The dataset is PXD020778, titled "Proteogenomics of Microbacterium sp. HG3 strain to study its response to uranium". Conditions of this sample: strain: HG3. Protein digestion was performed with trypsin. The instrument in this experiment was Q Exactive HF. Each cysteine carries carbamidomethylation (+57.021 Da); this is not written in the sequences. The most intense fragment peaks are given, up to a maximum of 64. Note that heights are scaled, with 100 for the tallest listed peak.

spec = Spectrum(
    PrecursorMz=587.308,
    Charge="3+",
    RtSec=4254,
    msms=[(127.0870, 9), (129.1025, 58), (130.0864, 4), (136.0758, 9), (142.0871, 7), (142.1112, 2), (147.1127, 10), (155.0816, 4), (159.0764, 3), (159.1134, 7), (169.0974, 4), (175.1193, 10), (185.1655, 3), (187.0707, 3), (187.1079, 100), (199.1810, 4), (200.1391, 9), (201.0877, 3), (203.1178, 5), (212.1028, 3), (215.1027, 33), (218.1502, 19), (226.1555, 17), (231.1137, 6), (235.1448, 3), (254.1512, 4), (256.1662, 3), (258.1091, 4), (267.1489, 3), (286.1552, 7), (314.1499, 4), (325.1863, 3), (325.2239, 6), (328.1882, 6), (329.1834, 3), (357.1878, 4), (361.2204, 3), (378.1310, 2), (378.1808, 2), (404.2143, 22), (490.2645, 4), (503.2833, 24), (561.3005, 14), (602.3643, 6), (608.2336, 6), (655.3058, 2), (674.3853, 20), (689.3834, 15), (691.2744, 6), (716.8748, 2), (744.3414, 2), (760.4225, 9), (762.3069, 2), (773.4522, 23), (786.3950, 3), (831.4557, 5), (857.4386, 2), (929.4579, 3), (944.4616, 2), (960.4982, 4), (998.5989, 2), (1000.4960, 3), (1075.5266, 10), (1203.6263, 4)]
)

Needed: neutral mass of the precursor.
1758.902 Da; that is (m/z − 1.00728) times 3.

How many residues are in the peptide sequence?
The peptide has 18 residues.

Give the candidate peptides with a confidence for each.
DVLGTAKDEAASVVGEAK
Estimated confidence: 99%

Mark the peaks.
187.1079	a2
129.1025	y1-H2O
215.1027	b2
503.2833	y5
404.2143	y4
218.1502	y2
689.3834	y7
147.1127	y1
1075.5266	y11
760.4225	y8
200.1391	y2-H2O
328.1882	b3
831.4557	y9
130.0864	y1-NH3
1203.6263	y12
960.4982	y10
258.1091	int GEA
256.1662	int VVG
159.0764	int GT
929.4579	b9
329.1834	y3-H2O
187.0707	int GE
1000.4960	b10
201.0877	int EA
716.8748	y15 2+

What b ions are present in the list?
b2, b3, b9 and b10.

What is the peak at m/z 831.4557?
The peak at m/z 831.4557 is y9: the last 9 residues (AASVVGEAK), charge 1+.

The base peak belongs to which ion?
Peak at m/z 187.1079, assigned a2: the first 2 residues (DV), charge 1+, minus CO.

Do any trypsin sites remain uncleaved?
Yes; the enzyme missed 1, after K7.